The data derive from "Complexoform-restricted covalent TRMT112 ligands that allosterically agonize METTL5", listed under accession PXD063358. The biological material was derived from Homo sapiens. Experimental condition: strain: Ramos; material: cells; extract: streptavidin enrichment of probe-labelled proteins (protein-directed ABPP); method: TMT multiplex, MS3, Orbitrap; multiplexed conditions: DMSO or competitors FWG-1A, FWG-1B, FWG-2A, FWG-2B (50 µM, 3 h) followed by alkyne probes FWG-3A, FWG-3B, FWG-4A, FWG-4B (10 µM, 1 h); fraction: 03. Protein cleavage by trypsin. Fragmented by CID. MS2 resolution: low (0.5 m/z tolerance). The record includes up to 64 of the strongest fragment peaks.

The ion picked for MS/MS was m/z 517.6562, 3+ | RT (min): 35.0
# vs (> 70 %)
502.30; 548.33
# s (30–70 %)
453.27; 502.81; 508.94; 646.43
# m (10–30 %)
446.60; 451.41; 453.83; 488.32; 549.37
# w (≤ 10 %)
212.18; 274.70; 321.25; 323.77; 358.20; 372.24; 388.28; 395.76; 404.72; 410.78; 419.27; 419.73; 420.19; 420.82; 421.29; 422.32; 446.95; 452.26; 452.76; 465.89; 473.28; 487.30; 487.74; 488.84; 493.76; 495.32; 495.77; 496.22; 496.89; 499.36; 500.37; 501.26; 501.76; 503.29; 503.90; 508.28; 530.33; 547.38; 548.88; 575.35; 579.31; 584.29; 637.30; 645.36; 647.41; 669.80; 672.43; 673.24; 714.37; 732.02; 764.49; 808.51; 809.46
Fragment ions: y1 +K[+304.2071] (451.41) | y2 +P (548.33) | y4 +PY (808.51) | y5²⁺ +P (453.27) | y6³⁺ +K[+304.2071] (446.60) | b3 +VNK[+304.2071] (646.43) | b6²⁺ +PPY (502.30) | y1 iso1 (452.26) | b3 iso1 (647.41) | y4 iso1 (809.46)
Hits: {"VNK[+304.2071]PPYPK[+304.2071]": 0.98}
PTMs: a TMTpro tag on K3 and a TMTpro tag on K8
Chemical formula: C61[13C]14H121N13[15N]4O17
Calculated mass: 1549.9477 Da
Explained intensity: 53%
Backbone bonds with an ion: 5 of 7